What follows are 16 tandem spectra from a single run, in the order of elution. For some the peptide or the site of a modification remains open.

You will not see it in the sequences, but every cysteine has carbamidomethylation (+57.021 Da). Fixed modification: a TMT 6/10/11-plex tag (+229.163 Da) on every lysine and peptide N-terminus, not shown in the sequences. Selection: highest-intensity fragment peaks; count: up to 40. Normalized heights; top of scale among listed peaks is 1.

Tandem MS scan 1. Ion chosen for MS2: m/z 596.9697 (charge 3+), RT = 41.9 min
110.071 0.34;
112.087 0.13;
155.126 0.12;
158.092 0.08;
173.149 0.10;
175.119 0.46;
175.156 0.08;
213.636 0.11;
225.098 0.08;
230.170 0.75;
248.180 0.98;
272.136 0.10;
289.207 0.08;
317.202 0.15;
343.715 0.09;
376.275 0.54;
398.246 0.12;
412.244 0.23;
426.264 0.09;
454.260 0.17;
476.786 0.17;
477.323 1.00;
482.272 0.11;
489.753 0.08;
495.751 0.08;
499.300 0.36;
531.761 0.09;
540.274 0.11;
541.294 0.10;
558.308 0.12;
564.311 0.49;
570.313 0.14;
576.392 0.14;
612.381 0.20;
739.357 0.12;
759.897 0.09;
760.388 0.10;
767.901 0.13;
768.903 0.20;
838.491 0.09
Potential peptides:
#1 SHSES[+79.9663]PSRLPINR [probable, 90%]
#2 SHS[+79.9663]ESPSRLPINR [outside chance, 10%]
Mods: phosphorylation on S5
Backbone bonds with an ion: 7 of 12
Organism: Homo sapiens
Fragment assignments (first sequence):
mz,ion
110.07,imm. H
112.09,imm. R-NH3
158.09,y1-NH3+
175.12,y1+
230.17,tag ion
272.14,y2-NH3+
289.21,a1+
317.20,b1+
426.26,a2+
454.26,b2+
476.79,y8++
482.27,y4-NH3+
499.30,y4+
540.27,b8-H3PO4++
541.29,b3+
564.31,parent-H3PO4+++
612.38,y5+
739.36,b5-H3PO4+
838.49,y7-NH3+

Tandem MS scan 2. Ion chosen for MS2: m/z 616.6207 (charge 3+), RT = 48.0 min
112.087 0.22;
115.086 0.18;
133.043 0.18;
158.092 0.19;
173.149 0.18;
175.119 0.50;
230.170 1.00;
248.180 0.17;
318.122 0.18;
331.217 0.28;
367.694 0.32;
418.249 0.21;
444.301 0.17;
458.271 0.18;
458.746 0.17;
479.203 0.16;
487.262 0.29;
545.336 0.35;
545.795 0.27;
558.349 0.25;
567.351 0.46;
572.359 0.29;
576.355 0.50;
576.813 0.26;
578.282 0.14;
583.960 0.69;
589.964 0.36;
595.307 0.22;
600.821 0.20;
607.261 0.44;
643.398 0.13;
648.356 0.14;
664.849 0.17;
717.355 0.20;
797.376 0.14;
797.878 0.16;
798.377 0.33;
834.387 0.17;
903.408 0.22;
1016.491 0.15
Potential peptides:
#1 TSCRLS[+79.9663]GGLGAGSCR [secure, 99%]
Mods: phosphorylation on S6
Backbone bonds with an ion: 8 of 14
Organism: Homo sapiens
Fragment assignments:
mz,ion
112.09,imm. R-NH3
133.04,imm. C(cam)
158.09,y1-NH3+
175.12,y1+
230.17,tag ion
318.12,y2-NH3+
331.22,b1+
367.69,b4++
418.25,b2+
458.75,b6-H3PO4++
479.20,y4+
487.26,b7-H3PO4++
578.28,b3+
583.96,parent-H3PO4+++
600.82,b10-H3PO4++
607.26,y6+
664.85,b12-H3PO4++
717.36,b4-NH3+
834.39,y9+
903.41,y10-H3PO4+
1016.49,y11-H3PO4+

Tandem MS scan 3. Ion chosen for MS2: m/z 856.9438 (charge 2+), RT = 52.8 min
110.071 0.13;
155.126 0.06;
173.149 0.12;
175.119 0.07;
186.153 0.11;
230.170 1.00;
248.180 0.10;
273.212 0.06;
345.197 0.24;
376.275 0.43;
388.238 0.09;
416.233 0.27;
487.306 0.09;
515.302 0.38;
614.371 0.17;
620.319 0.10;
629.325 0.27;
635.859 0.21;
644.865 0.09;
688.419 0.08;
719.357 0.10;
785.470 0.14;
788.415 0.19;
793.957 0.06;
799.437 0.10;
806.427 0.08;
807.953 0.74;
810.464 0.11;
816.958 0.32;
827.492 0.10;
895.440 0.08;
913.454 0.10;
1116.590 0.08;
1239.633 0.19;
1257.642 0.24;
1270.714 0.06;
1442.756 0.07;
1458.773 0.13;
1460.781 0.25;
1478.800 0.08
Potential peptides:
#1 DAVVGRPS[+79.9663]MDK [secure, 99%]
Mods: phosphorylation on S8
Backbone bonds with an ion: 6 of 10
Organism: Homo sapiens
Fragment assignments:
mz,ion
230.17,tag ion
345.20,b1+
376.28,y1+
388.24,a2+
416.23,b2+
487.31,a3+
515.30,b3+
614.37,b4+
620.32,b10-H3PO4++
635.86,y10-H3PO4++
788.42,y5-H3PO4+
807.95,parent-H3PO4++
810.46,b6-NH3+
827.49,b6+
1239.63,b10-H3PO4+
1270.71,y10-H3PO4+

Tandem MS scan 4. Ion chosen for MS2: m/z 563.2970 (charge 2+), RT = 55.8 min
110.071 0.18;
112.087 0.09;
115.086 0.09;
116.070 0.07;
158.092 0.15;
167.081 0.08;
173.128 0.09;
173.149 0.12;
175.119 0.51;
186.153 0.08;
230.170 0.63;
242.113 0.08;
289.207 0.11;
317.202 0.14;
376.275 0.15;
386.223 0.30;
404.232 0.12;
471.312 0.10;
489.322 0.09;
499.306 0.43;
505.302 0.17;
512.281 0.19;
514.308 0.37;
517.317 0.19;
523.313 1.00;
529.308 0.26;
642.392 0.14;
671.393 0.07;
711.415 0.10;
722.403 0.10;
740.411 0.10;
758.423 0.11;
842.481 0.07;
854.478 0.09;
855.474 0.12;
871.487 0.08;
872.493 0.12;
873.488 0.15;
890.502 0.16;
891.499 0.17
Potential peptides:
#1 SS[+79.9663]LPGSLR [probable, 95%]
Mods: phosphorylation on S2
Backbone bonds with an ion: 4 of 7
Organism: Homo sapiens
Fragment assignments:
mz,ion
112.09,imm. R-NH3
158.09,y1-NH3+
175.12,y1+
230.17,tag ion
242.11,internal PGS
289.21,a1+
317.20,b1+
386.22,b2-H3PO4+
499.31,b3-H3PO4+
512.28,y5-NH3+
514.31,parent-H3PO4++
529.31,y5+
642.39,y6+
711.42,y7-H3PO4+
740.41,b6-H3PO4+

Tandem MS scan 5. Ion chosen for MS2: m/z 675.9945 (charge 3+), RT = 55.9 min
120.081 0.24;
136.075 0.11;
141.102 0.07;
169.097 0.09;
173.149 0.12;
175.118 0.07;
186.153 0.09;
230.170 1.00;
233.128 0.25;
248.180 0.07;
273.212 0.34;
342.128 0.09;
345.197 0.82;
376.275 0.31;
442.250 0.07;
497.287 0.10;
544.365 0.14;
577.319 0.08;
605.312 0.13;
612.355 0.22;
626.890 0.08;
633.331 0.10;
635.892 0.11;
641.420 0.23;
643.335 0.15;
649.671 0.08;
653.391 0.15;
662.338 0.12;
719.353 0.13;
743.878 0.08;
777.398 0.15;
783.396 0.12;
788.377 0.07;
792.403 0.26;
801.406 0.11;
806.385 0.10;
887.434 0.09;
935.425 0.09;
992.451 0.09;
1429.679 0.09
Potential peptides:
#1 DPYGGSEGTFSS[+79.9663]RK [uncertain, 45%]
#2 DPYGGSEGTFS[+79.9663]SRK [uncertain, 40%]
#3 DPYGGSEGT[+79.9663]FSSRK [outside chance, 15%]
Organism: Homo sapiens
Fragment assignments (first sequence):
mz,ion
120.08,imm. F
136.08,imm. Y
230.17,tag ion
345.20,b1+
376.28,y1+
442.25,b2+
497.29,y7-H3PO4++
577.32,a3+
605.31,b3+
643.34,parent-H3PO4+++
662.34,b4+
719.35,b5+
743.88,y12-H3PO4++
788.38,b6-H2O+
792.40,y13-H3PO4++
806.39,b6+
935.43,b7+
992.45,b8+

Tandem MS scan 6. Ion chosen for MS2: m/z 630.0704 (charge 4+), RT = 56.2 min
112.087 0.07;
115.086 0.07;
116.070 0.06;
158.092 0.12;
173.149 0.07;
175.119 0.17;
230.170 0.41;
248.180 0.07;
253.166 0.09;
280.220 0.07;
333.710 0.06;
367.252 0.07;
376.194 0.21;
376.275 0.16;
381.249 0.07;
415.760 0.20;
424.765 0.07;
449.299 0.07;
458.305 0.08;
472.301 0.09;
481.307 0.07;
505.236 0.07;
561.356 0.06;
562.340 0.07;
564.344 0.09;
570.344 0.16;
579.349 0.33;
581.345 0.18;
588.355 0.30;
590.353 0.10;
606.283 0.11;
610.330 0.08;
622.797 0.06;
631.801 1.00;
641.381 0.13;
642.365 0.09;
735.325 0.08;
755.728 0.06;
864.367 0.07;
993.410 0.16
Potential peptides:
#1 KSSS[+79.9663]LVDIREEETEGGSR [favoured, 80%]
#2 KS[+79.9663]SSLVDIREEETEGGSR [outside chance, 10%]
#3 KSS[+79.9663]SLVDIREEETEGGSR [outside chance, 10%]
Organism: Homo sapiens
Fragment assignments (first sequence):
mz,ion
112.09,imm. R-NH3
158.09,y1-NH3+
175.12,y1+
230.17,tag ion
376.19,y4+
381.25,b3++
415.76,b4-H3PO4++
472.30,b5-H3PO4++
505.24,y5+
579.35,b7-H3PO4++
606.28,y6+
622.80,y11-H2O++
631.80,y11++
735.33,y7+
864.37,y8+
993.41,y9+

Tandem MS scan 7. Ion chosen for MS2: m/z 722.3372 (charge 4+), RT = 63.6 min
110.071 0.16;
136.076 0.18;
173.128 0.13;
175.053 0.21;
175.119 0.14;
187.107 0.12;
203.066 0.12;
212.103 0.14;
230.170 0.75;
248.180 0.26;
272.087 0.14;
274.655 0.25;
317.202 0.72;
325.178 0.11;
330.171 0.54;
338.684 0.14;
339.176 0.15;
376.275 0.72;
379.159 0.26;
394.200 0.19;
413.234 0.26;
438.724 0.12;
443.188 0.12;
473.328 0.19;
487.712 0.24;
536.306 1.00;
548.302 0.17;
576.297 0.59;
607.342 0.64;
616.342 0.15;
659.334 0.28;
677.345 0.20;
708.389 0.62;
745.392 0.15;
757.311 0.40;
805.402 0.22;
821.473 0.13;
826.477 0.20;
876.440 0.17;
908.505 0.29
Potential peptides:
#1 GGS[+79.9663]YTQAASSDSAQGSDVSLTACK [probable, 90%]
Mods: phosphorylation on S3
Backbone bonds with an ion: 6 of 23
Organism: Homo sapiens
Fragment assignments:
mz,ion
136.08,imm. Y
187.11,internal VS
203.07,internal SD
230.17,tag ion
376.28,y1+
413.23,b3-H3PO4+
536.31,y2+
576.30,b4-H3PO4+
607.34,y3+
677.35,b5-H3PO4+
708.39,y4+
757.31,b5-H2O+
805.40,b6-H3PO4+
821.47,y5+
876.44,b7-H3PO4+
908.51,y6+

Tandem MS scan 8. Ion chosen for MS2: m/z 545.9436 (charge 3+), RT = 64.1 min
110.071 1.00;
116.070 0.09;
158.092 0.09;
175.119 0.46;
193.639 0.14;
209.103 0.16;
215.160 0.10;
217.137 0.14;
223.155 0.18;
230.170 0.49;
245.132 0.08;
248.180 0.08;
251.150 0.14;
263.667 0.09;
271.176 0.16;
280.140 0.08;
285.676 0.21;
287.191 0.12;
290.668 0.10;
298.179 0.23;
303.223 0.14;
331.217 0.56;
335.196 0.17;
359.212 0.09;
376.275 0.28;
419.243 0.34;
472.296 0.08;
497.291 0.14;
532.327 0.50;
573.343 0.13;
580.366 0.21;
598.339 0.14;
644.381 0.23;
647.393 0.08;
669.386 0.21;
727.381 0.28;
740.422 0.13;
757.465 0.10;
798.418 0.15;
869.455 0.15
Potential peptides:
#1 TPS[+79.9663]TEAAHIMLR [favoured, 70%]
#2 TPST[+79.9663]EAAHIMLR [outside chance, 25%]
Organism: Homo sapiens
Fragment assignments (first sequence):
mz,ion
110.07,imm. H
158.09,y1-NH3+
175.12,y1+
209.10,internal AH
217.14,internal IM-CO
223.16,internal HI-CO
230.17,tag ion
245.13,internal IM
251.15,internal HI
271.18,y2-NH3+
280.14,internal AAH
303.22,a1+
331.22,b1+
335.20,y5++
419.24,y3+
497.29,b3-H3PO4+
532.33,y4+
598.34,b4-H3PO4+
669.39,y5+
727.38,b5-H3PO4+
740.42,y6+
798.42,b6-H3PO4+
869.46,b7-H3PO4+

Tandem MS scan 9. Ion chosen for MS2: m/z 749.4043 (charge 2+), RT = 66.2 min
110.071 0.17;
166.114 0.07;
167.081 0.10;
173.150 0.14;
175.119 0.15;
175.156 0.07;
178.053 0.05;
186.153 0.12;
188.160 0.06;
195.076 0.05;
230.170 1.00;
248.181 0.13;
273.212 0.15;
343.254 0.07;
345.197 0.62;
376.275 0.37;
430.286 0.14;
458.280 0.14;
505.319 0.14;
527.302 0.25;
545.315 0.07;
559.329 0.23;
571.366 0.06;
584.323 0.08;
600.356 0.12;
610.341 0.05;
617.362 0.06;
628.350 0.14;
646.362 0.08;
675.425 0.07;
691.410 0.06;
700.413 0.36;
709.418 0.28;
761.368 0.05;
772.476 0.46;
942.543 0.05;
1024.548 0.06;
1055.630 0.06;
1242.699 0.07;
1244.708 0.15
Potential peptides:
#1 DLST[+79.9663]PGLEK [probable, 90%]
#2 DLS[+79.9663]TPGLEK [outside chance, 5%]
Mods: phosphorylation on T4
Backbone bonds with an ion: 7 of 8
Organism: Homo sapiens
Fragment assignments (first sequence):
mz,ion
230.17,tag ion
345.20,b1+
376.28,y1+
430.29,a2+
458.28,b2+
505.32,y2+
527.30,b3-H2O+
545.32,b3+
628.35,b4-H3PO4+
675.43,y4+
700.41,parent-H3PO4++
772.48,y5+
942.54,y7-H3PO4+
1024.55,b8-H3PO4+
1055.63,y8-H3PO4+

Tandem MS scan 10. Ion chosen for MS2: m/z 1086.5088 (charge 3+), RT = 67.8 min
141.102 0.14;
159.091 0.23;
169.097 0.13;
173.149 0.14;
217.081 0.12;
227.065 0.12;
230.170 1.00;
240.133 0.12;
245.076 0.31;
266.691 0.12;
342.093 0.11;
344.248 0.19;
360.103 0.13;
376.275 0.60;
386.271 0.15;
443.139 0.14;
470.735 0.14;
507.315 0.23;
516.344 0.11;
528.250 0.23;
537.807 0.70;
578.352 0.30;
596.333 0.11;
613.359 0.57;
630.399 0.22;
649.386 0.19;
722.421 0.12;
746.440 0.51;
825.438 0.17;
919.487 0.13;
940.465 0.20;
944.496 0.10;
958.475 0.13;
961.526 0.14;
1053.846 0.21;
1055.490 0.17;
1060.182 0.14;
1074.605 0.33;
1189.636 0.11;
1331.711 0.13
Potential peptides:
#1 RSAS[+79.9663]PDDDLGSSNWEAADLGNEERK [favoured, 80%]
#2 RS[+79.9663]ASPDDDLGSSNWEAADLGNEERK [outside chance, 10%]
Organism: Homo sapiens
Fragment assignments (first sequence):
mz,ion
159.09,imm. W
230.17,tag ion
266.69,y2++
376.28,y1+
386.27,b1+
443.14,internal PDDD
470.74,b7-H3PO4++
516.34,a3+
528.25,b8-H3PO4++
537.81,y7++
613.36,b4-H3PO4+
825.44,b6-H3PO4+
940.47,b7-H3PO4+
944.50,y6-NH3+
961.53,y6+
1053.85,parent-H3PO4+++
1055.49,b8-H3PO4+
1074.61,y7+
1189.64,y8+
1331.71,y10+

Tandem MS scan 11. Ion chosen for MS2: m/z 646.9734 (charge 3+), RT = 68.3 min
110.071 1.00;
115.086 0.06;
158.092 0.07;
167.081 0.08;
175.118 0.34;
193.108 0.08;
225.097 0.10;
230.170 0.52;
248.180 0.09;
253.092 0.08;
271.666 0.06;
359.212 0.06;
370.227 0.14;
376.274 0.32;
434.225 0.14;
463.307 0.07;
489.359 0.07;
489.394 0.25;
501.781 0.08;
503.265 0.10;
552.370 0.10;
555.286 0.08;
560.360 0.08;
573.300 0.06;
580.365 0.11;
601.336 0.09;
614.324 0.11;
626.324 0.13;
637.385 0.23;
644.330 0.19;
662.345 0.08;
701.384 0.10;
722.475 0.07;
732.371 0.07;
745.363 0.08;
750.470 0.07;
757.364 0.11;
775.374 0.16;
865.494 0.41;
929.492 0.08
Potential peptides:
#1 M[+15.9949]GPLGLDHMASS[+79.9663]IER [uncertain, 55%]
#2 M[+15.9949]GPLGLDHMAS[+79.9663]SIER [uncertain, 45%]
Organism: Homo sapiens
Fragment assignments (first sequence):
mz,ion
110.07,imm. H
158.09,y1-NH3+
175.12,y1+
230.17,tag ion
370.23,b2-CH4SO+
434.23,b2+
573.30,y5-H3PO4+
580.37,b4-CH4SO+
614.32,parent-H3PO4+++
637.39,b5-CH4SO+
644.33,y6-H3PO4+
701.38,b5+
750.47,b6-CH4SO+
775.37,y7-H3PO4+
865.49,b7-CH4SO+
929.49,b7+

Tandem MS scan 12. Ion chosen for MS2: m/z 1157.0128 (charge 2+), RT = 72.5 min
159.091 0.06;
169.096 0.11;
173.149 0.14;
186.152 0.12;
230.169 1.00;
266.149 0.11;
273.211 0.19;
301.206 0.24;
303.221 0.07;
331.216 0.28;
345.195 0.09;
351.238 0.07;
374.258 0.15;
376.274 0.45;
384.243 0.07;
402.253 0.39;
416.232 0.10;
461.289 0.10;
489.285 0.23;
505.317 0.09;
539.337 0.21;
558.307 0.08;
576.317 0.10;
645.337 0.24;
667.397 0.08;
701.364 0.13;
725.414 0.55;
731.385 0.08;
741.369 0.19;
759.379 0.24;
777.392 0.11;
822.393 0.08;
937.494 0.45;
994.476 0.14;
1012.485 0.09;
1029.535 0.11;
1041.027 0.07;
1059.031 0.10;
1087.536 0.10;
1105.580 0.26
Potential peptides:
#1 ATSSSNPS[+79.9663]S[+79.9663]PAPDWYK [favoured, 70%]
#2 ATSSS[+79.9663]NPSS[+79.9663]PAPDWYK [outside chance, 20%]
Organism: Homo sapiens
Fragment assignments (first sequence):
mz,ion
159.09,imm. W
169.10,internal PA
230.17,tag ion
266.15,internal PAP
273.21,a1+
301.21,b1+
374.26,a2+
376.27,y1+
384.24,b2-H2O+
402.25,b2+
461.29,a3+
489.29,b3+
539.34,y2+
558.31,b4-H2O+
576.32,b4+
645.34,b5-H2O+
725.41,y3+
759.38,b6-H2O+
777.39,b6+
937.49,y5+
1105.58,y7+

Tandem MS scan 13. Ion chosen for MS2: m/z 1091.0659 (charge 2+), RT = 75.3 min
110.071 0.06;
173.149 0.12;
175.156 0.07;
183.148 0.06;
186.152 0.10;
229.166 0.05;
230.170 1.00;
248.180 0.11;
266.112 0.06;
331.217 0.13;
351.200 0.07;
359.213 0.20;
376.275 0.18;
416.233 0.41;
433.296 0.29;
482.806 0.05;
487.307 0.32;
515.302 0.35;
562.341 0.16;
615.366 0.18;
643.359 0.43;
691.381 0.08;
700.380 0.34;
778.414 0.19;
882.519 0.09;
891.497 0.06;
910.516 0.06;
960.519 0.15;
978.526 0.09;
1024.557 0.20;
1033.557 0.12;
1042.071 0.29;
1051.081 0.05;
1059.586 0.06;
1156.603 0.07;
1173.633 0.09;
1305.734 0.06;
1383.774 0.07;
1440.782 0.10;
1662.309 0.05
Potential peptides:
#1 EGVQGPLNVS[+79.9663]LSEEGK [secure, 99%]
Mods: phosphorylation on S10
Backbone bonds with an ion: 13 of 15
Organism: Homo sapiens
Fragment assignments:
mz,ion
230.17,tag ion
331.22,a1+
359.21,b1+
376.28,y1+
416.23,b2+
433.30,y2+
487.31,a3+
515.30,b3+
562.34,y3+
615.37,a4+
643.36,b4+
691.38,y4+
700.38,b5+
778.41,y5+
882.52,a7+
891.50,y6+
910.52,b7+
960.52,y7-H3PO4+
1024.56,b8+
1042.07,parent-H3PO4++
1059.59,y8-H3PO4+
1173.63,y9-H3PO4+
1305.73,b11-H3PO4+
1383.77,y11-H3PO4+
1440.78,y12-H3PO4+

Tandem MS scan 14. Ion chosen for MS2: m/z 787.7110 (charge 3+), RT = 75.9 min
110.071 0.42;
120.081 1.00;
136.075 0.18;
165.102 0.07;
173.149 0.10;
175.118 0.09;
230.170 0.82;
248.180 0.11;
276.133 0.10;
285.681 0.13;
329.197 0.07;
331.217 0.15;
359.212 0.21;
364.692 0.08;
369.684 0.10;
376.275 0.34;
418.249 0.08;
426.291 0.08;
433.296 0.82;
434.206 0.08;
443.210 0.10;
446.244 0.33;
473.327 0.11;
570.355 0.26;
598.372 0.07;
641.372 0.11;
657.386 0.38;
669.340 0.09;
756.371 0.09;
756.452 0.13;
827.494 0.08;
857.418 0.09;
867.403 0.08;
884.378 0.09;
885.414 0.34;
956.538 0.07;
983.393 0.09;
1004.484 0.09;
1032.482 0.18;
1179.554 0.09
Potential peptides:
#1 ESPGS[+79.9663]SEFFQEAVSHGK [uncertain, 55%]
#2 ESPGSS[+79.9663]EFFQEAVSHGK [uncertain, 40%]
Organism: Homo sapiens
Fragment assignments (first sequence):
mz,ion
110.07,imm. H
120.08,imm. F
230.17,tag ion
276.13,internal FQ
285.68,y3++
329.20,y4++
331.22,a1+
359.21,b1+
376.28,y1+
418.25,a2+
433.30,y2+
446.24,b2+
570.36,y3+
657.39,y4+
669.34,b5-H3PO4+
756.37,b6-H3PO4+
756.45,y5+
827.49,y6+
885.41,b7-H3PO4+
956.54,y7+
983.39,b7+
1032.48,b8-H3PO4+
1179.55,b9-H3PO4+

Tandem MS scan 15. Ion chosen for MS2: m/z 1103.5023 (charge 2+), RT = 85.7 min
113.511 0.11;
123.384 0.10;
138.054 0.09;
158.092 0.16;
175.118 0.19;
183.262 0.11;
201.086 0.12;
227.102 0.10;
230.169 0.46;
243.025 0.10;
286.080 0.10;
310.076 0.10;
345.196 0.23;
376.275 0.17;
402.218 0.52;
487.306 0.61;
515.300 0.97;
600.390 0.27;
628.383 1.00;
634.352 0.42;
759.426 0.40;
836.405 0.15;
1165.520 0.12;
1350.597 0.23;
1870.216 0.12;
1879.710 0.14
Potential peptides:
#1 DGLLMPSMS[+79.9663]ESDLTTSGR [favoured, 65%]
#2 DGLLMPS[+79.9663]MSESDLTTSGR [outside chance, 30%]
Organism: Homo sapiens
Fragment assignments (first sequence):
mz,ion
158.09,y1-NH3+
175.12,y1+
230.17,tag ion
345.20,b1+
402.22,b2+
487.31,a3+
515.30,b3+
600.39,a4+
628.38,b4+
634.35,y6+
759.43,b5+
836.41,y8+
1165.52,y11-H3PO4+

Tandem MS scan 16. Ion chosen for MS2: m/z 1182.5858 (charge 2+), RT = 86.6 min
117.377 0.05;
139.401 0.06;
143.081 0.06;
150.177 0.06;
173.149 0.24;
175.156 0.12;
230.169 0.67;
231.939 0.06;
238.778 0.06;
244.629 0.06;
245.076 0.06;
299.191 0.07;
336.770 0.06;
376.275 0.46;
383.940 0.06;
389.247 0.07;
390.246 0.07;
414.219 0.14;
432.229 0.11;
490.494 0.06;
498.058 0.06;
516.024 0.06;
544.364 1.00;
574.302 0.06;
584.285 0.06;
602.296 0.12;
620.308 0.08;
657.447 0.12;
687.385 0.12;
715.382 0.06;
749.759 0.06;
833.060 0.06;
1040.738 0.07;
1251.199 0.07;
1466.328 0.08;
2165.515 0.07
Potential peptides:
#1 SDSTLFS[+79.9663]TVDTDEIPAK [outside chance, 35%]
#2 SDSTLFSTVDT[+79.9663]DEIPAK [outside chance, 25%]
#3 SDSTLFST[+79.9663]VDTDEIPAK [outside chance, 15%]
#4 SDST[+79.9663]LFSTVDTDEIPAK [outside chance, 5%]
Fragment assignments (first sequence):
mz,ion
230.17,tag ion
245.08,internal DE
376.28,y1+
414.22,b2-H2O+
432.23,b2+
544.36,y3+
602.30,b4-H2O+
620.31,b4+
657.45,y4+
715.38,b5-H2O+

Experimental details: This one is from Homo sapiens. Sample details: strain: HuCCT1; material: biliary tract cancer cells; extract: IMAC phosphopeptide enrichment. Protease for the digest: trypsin. The spectra were recorded on Q Exactive.